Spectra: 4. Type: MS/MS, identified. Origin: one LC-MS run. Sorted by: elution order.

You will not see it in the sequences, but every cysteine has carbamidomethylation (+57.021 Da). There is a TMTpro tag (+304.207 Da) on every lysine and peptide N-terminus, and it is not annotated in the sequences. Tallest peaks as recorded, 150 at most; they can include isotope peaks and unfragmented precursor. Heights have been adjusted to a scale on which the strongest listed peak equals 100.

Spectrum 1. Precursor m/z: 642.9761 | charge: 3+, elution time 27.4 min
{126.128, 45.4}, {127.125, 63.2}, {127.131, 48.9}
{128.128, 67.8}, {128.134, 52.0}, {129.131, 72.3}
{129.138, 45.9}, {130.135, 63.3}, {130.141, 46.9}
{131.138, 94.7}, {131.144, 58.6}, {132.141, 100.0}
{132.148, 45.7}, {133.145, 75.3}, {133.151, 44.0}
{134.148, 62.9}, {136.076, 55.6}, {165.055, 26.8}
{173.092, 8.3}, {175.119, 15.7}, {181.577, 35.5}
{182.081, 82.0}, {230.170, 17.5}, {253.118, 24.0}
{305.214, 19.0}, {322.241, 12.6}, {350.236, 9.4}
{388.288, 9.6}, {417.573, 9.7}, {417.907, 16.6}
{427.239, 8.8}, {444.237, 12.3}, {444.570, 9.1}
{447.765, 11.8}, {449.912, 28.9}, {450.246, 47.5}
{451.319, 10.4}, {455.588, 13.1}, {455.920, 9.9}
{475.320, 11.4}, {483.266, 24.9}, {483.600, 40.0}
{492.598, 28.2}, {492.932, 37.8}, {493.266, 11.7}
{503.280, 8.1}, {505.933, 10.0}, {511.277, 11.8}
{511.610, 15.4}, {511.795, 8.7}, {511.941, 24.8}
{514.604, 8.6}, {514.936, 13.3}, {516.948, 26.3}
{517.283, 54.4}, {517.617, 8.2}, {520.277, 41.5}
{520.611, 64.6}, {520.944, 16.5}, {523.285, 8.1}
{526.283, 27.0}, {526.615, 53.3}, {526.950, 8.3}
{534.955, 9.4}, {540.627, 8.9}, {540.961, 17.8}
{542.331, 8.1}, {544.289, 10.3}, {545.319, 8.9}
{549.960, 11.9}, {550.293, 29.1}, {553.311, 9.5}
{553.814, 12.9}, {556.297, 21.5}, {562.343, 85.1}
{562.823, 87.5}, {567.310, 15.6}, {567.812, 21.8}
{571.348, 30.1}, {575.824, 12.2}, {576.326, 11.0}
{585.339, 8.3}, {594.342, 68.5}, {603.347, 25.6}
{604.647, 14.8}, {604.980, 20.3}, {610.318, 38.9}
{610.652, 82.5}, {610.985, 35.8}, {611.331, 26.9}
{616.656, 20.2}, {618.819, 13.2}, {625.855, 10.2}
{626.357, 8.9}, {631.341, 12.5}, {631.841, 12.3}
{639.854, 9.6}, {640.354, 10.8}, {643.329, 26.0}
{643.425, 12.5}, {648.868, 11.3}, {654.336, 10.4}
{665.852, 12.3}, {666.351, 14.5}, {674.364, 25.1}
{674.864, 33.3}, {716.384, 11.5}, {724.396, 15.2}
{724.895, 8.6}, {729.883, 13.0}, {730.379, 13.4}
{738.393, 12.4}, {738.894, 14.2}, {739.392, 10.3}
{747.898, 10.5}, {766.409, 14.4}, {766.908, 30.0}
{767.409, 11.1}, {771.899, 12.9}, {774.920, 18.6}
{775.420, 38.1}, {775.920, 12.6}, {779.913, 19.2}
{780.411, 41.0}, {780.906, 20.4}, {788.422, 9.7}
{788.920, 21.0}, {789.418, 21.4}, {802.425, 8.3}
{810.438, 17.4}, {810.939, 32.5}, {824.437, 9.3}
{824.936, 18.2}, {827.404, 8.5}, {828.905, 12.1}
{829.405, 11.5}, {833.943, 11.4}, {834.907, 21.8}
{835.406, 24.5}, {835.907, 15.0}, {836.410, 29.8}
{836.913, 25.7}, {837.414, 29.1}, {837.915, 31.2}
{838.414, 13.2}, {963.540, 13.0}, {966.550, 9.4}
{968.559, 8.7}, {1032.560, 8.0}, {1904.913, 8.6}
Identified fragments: 182.08: y1 +Y; 253.12: y2 +A; 447.77: b5²⁺; 511.80: b6²⁺ +Q; 575.82: b7²⁺ +Q; 639.85: b8²⁺ +Q; 503.28: b6-NH3²⁺; 567.31: b7-NH3²⁺; 631.34: b8-NH3²⁺; 674.36: b9-H3PO4²⁺; 738.39: b10-H3PO4²⁺; 788.92: b11-H3PO4²⁺; 828.91: b11-H2O²⁺; 824.44: b12-H3PO4²⁺; 610.32: precursor-H3PO4³⁺; 136.08: imm(Y); 305.21: intact tag; 126.13: reporter; 127.13: reporter; 127.13: reporter; 128.13: reporter; 128.13: reporter; 129.13: reporter; 129.14: reporter; 130.14: reporter; 130.14: reporter; 131.14: reporter; 131.14: reporter; 132.14: reporter; 132.15: reporter; 133.15: reporter; 133.15: reporter; 134.15: reporter; 567.81: b7-NH3²⁺ 13C; 576.33: b7²⁺ 13C; 610.65: precursor-H3PO4³⁺ 13C; 610.99: precursor-H3PO4³⁺ 13C2; 631.84: b8-NH3²⁺ 13C; 640.35: b8²⁺ 13C; 674.86: b9-H3PO4²⁺ 13C; 738.89: b10-H3PO4²⁺ 13C; 739.39: b10-H3PO4²⁺ 13C2; 789.42: b11-H3PO4²⁺ 13C; 824.94: b12-H3PO4²⁺ 13C; 829.41: b11-H2O²⁺ 13C
Candidate peptides: {"RGGYRQQQS[+79.9663]QTAY": 0.98}
Matched intensity: 44%
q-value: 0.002
Organism: Mus musculus

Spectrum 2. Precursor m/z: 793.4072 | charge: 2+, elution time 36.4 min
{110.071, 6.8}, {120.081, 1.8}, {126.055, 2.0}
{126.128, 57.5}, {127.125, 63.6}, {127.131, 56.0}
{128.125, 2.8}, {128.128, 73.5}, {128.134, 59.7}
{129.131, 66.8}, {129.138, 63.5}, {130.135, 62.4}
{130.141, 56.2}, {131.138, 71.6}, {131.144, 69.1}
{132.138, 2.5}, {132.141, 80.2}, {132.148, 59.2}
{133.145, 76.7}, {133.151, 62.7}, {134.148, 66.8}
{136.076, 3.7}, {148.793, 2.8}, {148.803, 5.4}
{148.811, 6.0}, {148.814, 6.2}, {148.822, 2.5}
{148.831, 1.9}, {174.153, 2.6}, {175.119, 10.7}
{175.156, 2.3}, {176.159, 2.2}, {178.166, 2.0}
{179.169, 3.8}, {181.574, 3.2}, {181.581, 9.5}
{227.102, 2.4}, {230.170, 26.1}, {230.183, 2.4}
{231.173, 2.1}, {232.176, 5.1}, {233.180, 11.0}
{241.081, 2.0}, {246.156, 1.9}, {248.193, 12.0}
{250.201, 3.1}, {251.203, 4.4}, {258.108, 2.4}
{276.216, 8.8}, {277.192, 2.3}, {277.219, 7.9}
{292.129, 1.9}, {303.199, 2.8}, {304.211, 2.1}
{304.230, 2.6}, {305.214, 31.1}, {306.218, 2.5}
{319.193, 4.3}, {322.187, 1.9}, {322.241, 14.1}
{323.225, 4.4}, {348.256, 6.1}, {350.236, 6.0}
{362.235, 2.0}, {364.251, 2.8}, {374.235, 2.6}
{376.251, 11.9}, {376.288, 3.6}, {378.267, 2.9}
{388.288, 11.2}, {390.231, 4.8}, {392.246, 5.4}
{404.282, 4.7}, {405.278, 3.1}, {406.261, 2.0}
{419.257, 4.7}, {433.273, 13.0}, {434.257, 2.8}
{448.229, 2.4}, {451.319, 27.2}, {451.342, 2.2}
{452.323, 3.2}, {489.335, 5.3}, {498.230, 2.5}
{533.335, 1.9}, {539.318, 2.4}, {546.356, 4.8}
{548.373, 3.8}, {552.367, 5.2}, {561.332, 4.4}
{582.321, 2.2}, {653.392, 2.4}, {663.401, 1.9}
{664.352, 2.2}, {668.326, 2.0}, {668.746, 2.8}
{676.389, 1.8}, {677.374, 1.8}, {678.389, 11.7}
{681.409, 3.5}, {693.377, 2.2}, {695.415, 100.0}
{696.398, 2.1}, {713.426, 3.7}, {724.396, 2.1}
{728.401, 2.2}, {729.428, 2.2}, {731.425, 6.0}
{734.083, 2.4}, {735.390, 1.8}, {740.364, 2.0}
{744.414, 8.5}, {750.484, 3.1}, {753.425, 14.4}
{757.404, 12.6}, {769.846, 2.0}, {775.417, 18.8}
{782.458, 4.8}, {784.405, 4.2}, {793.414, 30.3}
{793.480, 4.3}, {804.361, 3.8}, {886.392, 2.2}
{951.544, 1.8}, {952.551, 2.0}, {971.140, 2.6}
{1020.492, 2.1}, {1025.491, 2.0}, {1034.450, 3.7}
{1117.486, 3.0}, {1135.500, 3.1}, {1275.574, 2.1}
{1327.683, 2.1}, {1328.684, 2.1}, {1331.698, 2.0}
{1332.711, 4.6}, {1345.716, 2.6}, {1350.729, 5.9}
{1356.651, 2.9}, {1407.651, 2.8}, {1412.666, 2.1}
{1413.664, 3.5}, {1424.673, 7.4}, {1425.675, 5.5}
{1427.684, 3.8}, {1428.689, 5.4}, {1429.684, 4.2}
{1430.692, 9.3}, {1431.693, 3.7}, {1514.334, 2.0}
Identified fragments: 451.32: y1 +K; 552.37: y2 +T; 681.41: y3 +E; 782.46: y4 +T; 1025.49: y5 +Y[+79.9663]; 433.27: b1 +Q; 561.33: b2 +Q; 804.36: b3 +Y[+79.9663]; 1034.45: b5 +TE; 1135.50: b6 +T; 663.40: y3-H2O; 1117.49: b6-H2O; 405.28: a1; 533.34: a2; 744.41: precursor-H3PO4²⁺; 784.41: precursor-H2O²⁺; 793.41: precursor²⁺; 136.08: imm(Y); 305.21: intact tag; 126.13: reporter; 127.13: reporter; 127.13: reporter; 128.13: reporter; 128.13: reporter; 128.13: reporter; 129.13: reporter; 129.14: reporter; 130.14: reporter; 130.14: reporter; 131.14: reporter; 131.14: reporter; 132.14: reporter; 132.14: reporter; 132.15: reporter; 133.15: reporter; 133.15: reporter; 134.15: reporter; 306.22: intact tag 13C; 452.32: y1 13C
Candidate peptides: {"QQY[+79.9663]TETK": 0.90}
Matched intensity: 67%
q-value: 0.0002
Organism: Mus musculus

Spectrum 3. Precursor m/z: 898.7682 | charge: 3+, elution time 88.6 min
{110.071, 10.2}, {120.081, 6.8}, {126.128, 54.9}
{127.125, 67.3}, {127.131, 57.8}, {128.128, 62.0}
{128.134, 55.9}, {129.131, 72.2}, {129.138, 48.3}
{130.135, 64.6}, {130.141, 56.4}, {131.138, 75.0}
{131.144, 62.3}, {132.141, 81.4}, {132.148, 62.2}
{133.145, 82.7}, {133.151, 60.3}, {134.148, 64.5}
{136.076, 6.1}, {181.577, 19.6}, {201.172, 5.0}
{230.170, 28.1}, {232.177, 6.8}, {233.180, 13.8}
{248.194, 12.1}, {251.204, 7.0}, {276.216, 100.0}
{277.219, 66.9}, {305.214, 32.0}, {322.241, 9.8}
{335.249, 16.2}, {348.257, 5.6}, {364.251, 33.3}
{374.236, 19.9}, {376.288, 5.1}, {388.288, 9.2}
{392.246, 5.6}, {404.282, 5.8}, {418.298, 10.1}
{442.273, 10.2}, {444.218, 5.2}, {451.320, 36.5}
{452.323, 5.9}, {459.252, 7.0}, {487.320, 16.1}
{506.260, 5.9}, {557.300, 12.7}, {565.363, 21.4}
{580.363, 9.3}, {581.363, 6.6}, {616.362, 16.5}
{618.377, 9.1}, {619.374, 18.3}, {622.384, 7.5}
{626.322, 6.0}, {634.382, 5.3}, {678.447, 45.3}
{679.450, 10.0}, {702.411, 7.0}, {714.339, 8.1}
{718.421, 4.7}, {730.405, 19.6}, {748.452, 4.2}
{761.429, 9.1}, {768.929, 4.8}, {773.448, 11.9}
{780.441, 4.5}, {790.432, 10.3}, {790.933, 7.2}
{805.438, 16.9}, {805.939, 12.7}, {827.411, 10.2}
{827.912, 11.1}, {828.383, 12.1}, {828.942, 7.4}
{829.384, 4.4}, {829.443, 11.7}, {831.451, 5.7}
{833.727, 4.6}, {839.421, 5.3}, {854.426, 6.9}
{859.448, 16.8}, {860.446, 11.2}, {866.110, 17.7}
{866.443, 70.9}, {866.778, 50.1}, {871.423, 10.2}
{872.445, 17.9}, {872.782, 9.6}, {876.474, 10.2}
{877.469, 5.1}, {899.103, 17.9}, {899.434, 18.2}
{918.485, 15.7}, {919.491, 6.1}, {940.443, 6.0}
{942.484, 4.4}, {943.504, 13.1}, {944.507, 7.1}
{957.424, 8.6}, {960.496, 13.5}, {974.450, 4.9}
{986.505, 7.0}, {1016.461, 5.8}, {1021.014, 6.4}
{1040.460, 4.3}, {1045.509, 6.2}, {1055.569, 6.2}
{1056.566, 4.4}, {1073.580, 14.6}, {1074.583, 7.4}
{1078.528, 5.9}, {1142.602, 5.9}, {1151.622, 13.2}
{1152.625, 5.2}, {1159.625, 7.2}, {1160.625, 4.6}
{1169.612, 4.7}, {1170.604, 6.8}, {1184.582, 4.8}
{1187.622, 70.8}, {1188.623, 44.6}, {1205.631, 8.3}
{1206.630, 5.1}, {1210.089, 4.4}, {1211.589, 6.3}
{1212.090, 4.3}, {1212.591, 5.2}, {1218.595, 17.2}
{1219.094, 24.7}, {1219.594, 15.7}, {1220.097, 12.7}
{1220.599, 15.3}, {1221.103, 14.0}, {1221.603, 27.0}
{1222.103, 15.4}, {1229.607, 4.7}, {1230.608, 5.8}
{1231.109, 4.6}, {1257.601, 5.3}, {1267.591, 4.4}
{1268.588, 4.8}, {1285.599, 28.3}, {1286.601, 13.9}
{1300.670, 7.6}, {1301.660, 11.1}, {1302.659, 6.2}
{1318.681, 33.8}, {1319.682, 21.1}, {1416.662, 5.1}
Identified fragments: 451.32: y1 +K; 580.36: y2 +E; 780.44: y4 +AE; 943.50: y5 +Y; 828.94: y11²⁺; 442.27: b1 +H; 557.30: b2 +D; 626.32: b3-H3PO4; 940.44: b7-H3PO4; 827.41: b13-H3PO4²⁺; 866.11: precursor-H3PO4³⁺; 110.07: imm(H); 136.08: imm(Y); 305.21: intact tag; 126.13: reporter; 127.13: reporter; 127.13: reporter; 128.13: reporter; 128.13: reporter; 129.13: reporter; 129.14: reporter; 130.14: reporter; 130.14: reporter; 131.14: reporter; 131.14: reporter; 132.14: reporter; 132.15: reporter; 133.15: reporter; 133.15: reporter; 134.15: reporter; 452.32: y1 13C; 581.36: y2 13C; 827.91: b13-H3PO4²⁺ 13C; 829.44: y11²⁺ 13C; 944.51: y5 13C
Candidate peptides: {"HDS[+79.9663]GAADLERVTDYAEEK": 0.90}
Matched intensity: 44%
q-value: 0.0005
Organism: Mus musculus

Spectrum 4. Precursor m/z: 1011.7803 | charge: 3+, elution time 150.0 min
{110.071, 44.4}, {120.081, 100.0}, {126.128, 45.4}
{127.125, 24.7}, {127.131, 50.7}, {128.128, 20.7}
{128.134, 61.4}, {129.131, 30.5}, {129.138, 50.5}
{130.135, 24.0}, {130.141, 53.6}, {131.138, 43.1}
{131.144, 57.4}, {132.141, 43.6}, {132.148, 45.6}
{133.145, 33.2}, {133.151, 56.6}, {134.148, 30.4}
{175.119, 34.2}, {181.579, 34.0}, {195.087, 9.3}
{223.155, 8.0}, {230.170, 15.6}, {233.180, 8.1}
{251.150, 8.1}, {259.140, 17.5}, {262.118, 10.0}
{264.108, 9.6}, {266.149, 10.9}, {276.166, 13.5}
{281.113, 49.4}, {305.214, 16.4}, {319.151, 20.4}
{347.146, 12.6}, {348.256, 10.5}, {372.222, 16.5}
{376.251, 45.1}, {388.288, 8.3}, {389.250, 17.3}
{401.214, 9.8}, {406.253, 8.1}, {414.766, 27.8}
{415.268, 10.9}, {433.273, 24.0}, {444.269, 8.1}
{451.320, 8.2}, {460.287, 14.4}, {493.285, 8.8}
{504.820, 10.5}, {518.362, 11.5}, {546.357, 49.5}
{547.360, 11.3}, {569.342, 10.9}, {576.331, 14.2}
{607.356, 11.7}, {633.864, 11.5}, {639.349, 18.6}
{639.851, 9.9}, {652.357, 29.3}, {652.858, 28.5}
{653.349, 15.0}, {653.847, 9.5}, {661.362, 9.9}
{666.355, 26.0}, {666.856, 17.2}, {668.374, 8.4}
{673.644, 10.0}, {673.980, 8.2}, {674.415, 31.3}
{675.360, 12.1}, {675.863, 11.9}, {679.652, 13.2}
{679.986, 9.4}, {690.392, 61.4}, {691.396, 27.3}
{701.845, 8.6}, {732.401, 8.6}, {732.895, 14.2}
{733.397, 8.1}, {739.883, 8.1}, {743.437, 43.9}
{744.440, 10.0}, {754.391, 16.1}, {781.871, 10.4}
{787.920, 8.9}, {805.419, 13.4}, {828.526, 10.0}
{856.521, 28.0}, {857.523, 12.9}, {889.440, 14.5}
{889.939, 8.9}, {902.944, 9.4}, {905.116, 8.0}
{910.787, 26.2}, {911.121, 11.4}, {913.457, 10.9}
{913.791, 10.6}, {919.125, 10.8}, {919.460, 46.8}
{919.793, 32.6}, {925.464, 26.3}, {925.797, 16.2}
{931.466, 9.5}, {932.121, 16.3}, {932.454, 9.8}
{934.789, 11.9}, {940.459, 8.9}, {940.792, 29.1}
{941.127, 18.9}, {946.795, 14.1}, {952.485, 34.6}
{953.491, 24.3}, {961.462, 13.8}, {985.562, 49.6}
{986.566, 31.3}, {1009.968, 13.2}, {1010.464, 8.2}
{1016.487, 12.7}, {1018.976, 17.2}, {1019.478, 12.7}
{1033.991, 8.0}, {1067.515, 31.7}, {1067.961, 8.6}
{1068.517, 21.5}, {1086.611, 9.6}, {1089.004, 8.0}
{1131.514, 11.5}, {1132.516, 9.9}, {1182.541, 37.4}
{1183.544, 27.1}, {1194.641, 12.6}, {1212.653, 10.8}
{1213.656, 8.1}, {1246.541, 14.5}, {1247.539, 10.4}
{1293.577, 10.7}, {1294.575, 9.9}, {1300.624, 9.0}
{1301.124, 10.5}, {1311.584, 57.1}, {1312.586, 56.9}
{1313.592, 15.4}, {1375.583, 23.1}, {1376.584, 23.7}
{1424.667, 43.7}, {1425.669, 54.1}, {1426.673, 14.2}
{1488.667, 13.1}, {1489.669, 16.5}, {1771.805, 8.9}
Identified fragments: 175.12: y1 +R; 276.17: y2 +T; 389.25: y3 +L; 460.29: y4 +A; 607.36: y5 +F; 754.39: y6 +M[+15.9949]; 1016.49: y8 +FD; 1131.51: y9 +D; 1246.54: y10 +D; 1375.58: y11 +E; 1488.67: y12 +L; 376.25: b1 +A; 433.27: b2 +G; 546.36: b3 +L; 674.42: b4 +Q; 259.14: y2-NH3; 372.22: y3-NH3; 690.39: y6-CH4SO; 805.42: y7-CH4SO; 952.49: y8-CH4SO; 1067.52: y9-CH4SO; 1182.54: y10-CH4SO; 1311.58: y11-CH4SO; 1424.67: y12-CH4SO; 743.44: b5-H3PO4; 856.52: b6-H3PO4; 985.56: b7-H3PO4; 1086.61: b8-H3PO4; 348.26: a1; 518.36: a3; 110.07: imm(H); 120.08: imm(F); 305.21: intact tag; 126.13: reporter; 127.13: reporter; 127.13: reporter; 128.13: reporter; 128.13: reporter; 129.13: reporter; 129.14: reporter; 130.14: reporter; 130.14: reporter; 131.14: reporter; 131.14: reporter; 132.14: reporter; 132.15: reporter; 133.15: reporter; 133.15: reporter; 134.15: reporter; 547.36: b3 13C; 691.40: y6-CH4SO 13C; 744.44: b5-H3PO4 13C; 857.52: b6-H3PO4 13C; 953.49: y8-CH4SO 13C; 986.57: b7-H3PO4 13C; 1068.52: y9-CH4SO 13C; 1132.52: y9 13C; 1183.54: y10-CH4SO 13C; 1247.54: y10 13C; 1312.59: y11-CH4SO 13C; 1313.59: y11-CH4SO 13C2; 1376.58: y11 13C; 1425.67: y12-CH4SO 13C; 1426.67: y12-CH4SO 13C2; 1489.67: y12 13C
Candidate peptides: {"AGLQS[+79.9663]LETS[+79.9663]GHLEDDFDM[+15.9949]FALTR": 0.95}
Matched intensity: 63%
Organism: Mus musculus

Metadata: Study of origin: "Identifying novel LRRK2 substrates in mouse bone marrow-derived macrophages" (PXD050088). Species sampled: Mus musculus. The study asks how the Parkinson's disease-linked LRRK2 G2019S variant, and a kinase-dead D1994A mutant, change LRRK2 substrate phosphorylation in mouse bone marrow-derived macrophages after lysosomal damage. Wild-type and mutant macrophages, untreated or treated with LLOMe, were compared by TMTpro 16-plex proteomics and phosphoproteomics with four replicates per condition. Cells lysed in urea buffer, reduced, alkylated, digested with LysC and trypsin, TMTpro 16-plex labelled and pooled. Phosphopeptides enriched by sequential metal oxide affinity chromatography (SMOAC), basic reversed-phase fractionated, analysed on an Orbitrap Eclipse with HCD MS2 or SPS MS3. Recorded for this sample: material: bone marrow-derived macrophages. For digestion, trypsin was used. Instrument: Orbitrap Eclipse (fragmentation by HCD).